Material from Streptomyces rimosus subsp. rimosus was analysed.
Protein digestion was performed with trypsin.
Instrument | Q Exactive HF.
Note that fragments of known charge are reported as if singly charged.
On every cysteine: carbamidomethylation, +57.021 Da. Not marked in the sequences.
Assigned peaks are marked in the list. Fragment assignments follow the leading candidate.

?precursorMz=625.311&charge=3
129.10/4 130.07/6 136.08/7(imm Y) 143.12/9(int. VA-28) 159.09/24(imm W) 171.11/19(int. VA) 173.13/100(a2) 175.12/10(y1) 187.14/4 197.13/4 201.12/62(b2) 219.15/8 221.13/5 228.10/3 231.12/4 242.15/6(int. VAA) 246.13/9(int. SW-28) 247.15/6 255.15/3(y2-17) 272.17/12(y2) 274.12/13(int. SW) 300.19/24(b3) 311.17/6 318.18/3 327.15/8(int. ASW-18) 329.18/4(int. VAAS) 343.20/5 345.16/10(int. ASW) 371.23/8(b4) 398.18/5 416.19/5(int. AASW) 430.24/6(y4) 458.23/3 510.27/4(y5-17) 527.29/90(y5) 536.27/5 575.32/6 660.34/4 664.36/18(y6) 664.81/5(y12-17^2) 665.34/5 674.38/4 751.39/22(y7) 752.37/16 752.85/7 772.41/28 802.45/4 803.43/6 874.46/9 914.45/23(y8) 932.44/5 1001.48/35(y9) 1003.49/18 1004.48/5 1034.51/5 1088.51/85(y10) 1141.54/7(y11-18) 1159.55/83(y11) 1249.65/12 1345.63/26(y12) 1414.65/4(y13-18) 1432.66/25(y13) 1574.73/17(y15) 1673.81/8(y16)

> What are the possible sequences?
SIVAASWASSYSHPSAPR
Confidence: secure, 99%

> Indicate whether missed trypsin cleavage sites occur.
No missed cleavages.